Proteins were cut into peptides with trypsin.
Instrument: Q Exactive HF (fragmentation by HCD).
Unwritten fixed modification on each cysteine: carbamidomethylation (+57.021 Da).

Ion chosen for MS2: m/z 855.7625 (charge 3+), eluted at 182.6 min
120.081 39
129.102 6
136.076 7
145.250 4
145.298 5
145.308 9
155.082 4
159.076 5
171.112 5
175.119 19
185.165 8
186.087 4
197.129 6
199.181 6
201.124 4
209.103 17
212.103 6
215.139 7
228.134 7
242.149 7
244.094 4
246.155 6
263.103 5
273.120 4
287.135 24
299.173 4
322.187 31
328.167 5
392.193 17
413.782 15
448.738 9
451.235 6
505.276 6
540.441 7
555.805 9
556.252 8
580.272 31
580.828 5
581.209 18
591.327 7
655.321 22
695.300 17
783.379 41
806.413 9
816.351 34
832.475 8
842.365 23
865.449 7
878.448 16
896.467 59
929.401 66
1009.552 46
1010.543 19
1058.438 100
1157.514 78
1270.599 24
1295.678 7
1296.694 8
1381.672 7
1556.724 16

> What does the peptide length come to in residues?
22 residues.

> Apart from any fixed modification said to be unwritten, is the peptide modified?
Yes, the peptide is modified: oxidation on M5.

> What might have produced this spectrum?
1. AHLSM[+15.9949]VQIITGQLVESFDEEFR - 99%

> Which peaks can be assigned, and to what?
120.081 -> Imm-F; 159.076 -> internal TG; 175.119 -> y1; 186.087 -> internal GQ; 197.129 -> internal IT-18; 201.124 -> internal LS; 209.103 -> b2; 215.139 -> internal IT; 228.134 -> internal VQ; 242.149 -> internal QI; 263.103 -> internal FD; 287.135 -> internal TGQ; 299.173 -> internal GQL; 322.187 -> b3; 328.167 -> b6^2; 392.193 -> b7^2; 448.738 -> b8^2; 451.235 -> y3; 505.276 -> b9^2; 555.805 -> b10^2; 556.252 -> b5; 580.272 -> y4; 591.327 -> b6-64; 655.321 -> b6; 695.300 -> y5; 783.379 -> b7; 842.365 -> y6; 878.448 -> b8-18; 896.467 -> b8; 929.401 -> y7; 1009.552 -> b9; 1058.438 -> y8; 1157.514 -> y9; 1270.599 -> y10; 1295.678 -> b12; 1556.724 -> y13

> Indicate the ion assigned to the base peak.
The m/z 1058.438 peak is y8, meaning the last 8 residues (ESFDEEFR), charge 1+.

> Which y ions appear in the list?
y1, y3, y4, y5, y6, y7, y8, y9, y10 and y13.

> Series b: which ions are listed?
b2, b3, b5, b6, b7, b8, b9, b10 and b12.